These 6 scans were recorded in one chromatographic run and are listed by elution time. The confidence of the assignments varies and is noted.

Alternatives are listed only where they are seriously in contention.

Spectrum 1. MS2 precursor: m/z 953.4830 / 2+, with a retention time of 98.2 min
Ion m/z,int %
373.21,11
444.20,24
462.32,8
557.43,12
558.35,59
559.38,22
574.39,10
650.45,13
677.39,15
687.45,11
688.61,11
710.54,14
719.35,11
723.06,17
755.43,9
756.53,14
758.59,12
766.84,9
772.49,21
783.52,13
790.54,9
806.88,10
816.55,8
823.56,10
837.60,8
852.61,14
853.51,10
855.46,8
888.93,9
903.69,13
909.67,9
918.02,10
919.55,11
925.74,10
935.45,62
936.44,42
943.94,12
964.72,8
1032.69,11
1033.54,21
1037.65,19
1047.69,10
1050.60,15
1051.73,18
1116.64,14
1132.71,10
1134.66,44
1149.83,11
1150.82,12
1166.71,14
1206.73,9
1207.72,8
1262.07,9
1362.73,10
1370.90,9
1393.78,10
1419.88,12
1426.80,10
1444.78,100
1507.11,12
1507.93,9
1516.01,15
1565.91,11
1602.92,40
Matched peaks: b3-H2O = 373.21 | b4 or y4 = 462.32 | b5 = 559.38 | y6 = 677.39 | y13^2+ = 723.06 | b7-NH3 = 755.43 | y14^2+ = 758.59 | b7 = 772.49 | y7 = 790.54 | y8 = 919.55 | y9 = 1047.69 | b10 = 1116.64 | y10 = 1134.66 | b13-H2O or y13-H2O = 1426.80 | y13 = 1444.78 | y15 = 1602.92
Putative IDs:
1. [Carbamidomethyl]-FVSAPNVSQELNTTDVK, probability 0.70

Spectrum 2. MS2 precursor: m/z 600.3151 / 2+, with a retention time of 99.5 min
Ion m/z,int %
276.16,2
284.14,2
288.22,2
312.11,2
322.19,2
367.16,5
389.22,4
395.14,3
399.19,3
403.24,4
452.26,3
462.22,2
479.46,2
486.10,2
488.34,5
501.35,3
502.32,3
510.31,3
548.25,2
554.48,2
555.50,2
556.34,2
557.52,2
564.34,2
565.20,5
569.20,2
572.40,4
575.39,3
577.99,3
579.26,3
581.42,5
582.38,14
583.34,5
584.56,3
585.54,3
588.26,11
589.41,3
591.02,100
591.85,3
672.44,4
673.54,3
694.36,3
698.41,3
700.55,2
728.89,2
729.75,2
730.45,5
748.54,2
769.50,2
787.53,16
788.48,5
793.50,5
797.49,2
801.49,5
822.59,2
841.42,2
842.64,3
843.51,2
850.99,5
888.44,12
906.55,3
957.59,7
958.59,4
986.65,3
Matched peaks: a3 = 284.14 | y2 = 288.22 | b3 = 312.11 | b4 = 399.19 | y3 = 403.24 | b5-H2O = 452.26 | y4 = 502.32 | prec-H2O^2+ = 591.02 | b7 = 698.41 | y6 = 730.45 | b8 = 797.49 | y7 = 801.49 | y8 = 888.44
Putative IDs:
1. [Delta:H(2)C(2)]-DGISAEVVDLR, probability 0.80

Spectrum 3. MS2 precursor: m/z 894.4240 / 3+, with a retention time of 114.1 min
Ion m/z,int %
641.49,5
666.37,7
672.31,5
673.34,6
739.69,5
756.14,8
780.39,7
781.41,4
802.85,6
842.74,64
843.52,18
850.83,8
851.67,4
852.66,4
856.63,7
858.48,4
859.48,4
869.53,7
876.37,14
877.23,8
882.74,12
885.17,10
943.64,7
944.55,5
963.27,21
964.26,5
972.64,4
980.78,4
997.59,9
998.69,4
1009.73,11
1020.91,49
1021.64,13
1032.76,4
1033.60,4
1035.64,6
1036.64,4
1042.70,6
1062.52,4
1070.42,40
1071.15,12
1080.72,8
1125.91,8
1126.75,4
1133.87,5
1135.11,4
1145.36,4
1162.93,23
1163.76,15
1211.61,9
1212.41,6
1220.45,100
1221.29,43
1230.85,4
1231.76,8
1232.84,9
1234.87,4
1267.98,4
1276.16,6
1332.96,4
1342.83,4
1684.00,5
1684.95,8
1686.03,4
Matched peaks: b6 = 641.49 | y13^2+ = 842.74 | y15^2+ = 963.27 | b9 = 997.59 | b9 13C = 998.69 | y16^2+ = 1020.91 | y17^2+ = 1070.42 | y19^2+ = 1162.93 | y20-H2O^2+ = 1211.61 | y20^2+ = 1220.45 | y13 = 1684.95 | y13 13C = 1686.03
Putative IDs:
1. IQDGQVDLQPEDYHVYWN[Deamidated]YAVK, probability 0.80
2. IQDGQVDLQ[Deamidated]PEDYHVYWNYAVK, probability 0.10
The doubt is over which residue is modified.
Protein's organism: Bacillus subtilis

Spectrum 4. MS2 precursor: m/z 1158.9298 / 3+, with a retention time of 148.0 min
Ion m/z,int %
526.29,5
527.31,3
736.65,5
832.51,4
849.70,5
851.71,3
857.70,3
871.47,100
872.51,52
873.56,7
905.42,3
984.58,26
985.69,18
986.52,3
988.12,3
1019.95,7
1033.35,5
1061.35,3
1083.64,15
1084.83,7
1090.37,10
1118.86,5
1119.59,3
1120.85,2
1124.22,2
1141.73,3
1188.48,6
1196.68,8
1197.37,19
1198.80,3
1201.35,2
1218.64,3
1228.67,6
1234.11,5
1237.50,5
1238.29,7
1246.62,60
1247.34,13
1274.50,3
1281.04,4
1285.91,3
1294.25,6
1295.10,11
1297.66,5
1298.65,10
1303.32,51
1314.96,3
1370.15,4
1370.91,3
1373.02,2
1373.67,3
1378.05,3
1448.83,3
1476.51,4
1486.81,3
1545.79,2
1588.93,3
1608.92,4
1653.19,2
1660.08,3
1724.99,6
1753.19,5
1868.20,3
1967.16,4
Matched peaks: b4 = 526.29 | b6 = 736.65 | b7 = 849.70 | y8 = 871.47 | y8 13C = 872.51 | y9 = 984.58 | y9 13C = 985.69 | b9 = 1019.95 | b18^2+ = 1033.35 | y10 = 1083.64 | y10 13C = 1084.83 | b10 = 1118.86 | b21^2+ = 1196.68 | y22^2+ = 1228.67 | b22^2+ = 1246.62 | y12 = 1297.66 | b13 = 1448.83 | y29^2+ = 1588.93 | b14 = 1608.92
Putative IDs:
1. [Carbamidomethyl]-KLNIPIIGIVDTNC[Carbamidomethyl]DPDEIDVVIPANDDAIR, probability 0.35

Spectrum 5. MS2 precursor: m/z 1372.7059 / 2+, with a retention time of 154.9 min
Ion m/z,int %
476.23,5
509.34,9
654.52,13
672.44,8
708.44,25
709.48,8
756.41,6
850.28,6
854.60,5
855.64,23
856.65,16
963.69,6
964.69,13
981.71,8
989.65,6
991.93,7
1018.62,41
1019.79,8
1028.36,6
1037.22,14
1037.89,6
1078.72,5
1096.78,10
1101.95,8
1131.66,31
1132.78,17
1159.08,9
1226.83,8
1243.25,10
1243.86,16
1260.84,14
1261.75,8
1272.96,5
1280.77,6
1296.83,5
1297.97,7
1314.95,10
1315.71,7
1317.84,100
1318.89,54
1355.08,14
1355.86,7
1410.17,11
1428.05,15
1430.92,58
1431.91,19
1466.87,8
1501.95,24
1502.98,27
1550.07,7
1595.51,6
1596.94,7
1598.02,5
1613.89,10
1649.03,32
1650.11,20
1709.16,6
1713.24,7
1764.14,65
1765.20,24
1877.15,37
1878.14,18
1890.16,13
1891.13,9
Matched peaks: y5 = 509.34 | b6-H2O = 654.52 | b6 = 672.44 | y7 = 708.44 | y7 13C = 709.48 | y8 = 855.64 | y8 13C = 856.65 | b9-H2O = 963.69 | b9-NH3 = 964.69 | b9 = 981.71 | y9 = 1018.62 | y9 13C = 1019.79 | y19-H2O^2+ = 1028.36 | y19^2+ = 1037.22 | b10-H2O = 1078.72 | b10 = 1096.78 | y20^2+ = 1101.95 | y10 = 1131.66 | y10 13C = 1132.78 | b11-NH3 = 1226.83 | b11 = 1243.86 | y11 = 1260.84 | y11 13C = 1261.75 | y23^2+ = 1272.96 | b12-H2O = 1296.83 | b12 = 1314.95 | y12 = 1317.84 | y12 13C = 1318.89 | b13 = 1428.05 | y13 = 1430.92 | y13 13C = 1431.91 | b14-H2O = 1466.87 | y14 = 1501.95 | y14 13C = 1502.98 | b15-NH3 = 1596.94 | b15-NH3 13C = 1598.02 | b15 = 1613.89 | y15 = 1649.03 | y15 13C = 1650.11 | b16-H2O = 1709.16 | y16 = 1764.14 | y16 13C = 1765.20 | y17 = 1877.15 | y17 13C = 1878.14 | b17 = 1890.16 | b17 13C = 1891.13
Putative IDs:
1. SILDNEPVIDFALGELYFAQGAYAK, probability 0.90
Explained intensity: 87%
Protein's organism: Bacillus subtilis
Order taken from the database: S1-I2, L3-N5, P7-V8, A19-Q20, G21-K25

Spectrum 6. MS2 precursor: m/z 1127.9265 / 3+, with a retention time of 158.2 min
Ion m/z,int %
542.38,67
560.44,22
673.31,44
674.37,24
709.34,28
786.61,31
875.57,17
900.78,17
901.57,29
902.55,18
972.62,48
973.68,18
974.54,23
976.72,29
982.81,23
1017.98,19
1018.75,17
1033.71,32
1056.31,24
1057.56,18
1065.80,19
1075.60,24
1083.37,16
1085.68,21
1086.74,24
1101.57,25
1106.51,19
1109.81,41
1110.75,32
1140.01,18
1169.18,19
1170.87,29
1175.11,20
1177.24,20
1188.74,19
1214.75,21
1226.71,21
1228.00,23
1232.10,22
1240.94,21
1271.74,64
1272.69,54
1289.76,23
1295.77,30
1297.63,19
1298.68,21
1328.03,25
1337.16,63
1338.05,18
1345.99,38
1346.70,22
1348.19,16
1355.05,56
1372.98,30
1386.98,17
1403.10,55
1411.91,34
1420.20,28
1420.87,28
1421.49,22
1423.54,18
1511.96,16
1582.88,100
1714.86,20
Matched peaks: none made
Putative IDs: unidentified

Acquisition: In terms of species, the sample is from Bacillus subtilis subsp. subtilis str. 168. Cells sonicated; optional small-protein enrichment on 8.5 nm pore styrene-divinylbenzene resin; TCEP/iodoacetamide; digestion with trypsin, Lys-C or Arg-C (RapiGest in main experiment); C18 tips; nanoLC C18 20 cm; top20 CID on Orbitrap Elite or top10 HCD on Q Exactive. Conditions of this sample: strain: 168 trp+; material: cells; extract: trypsin digest; method: LTQ Orbitrap Elite, CID. The digesting enzyme was trypsin. Fragmentation mode: CID. MS2 resolution: low (0.5 m/z tolerance).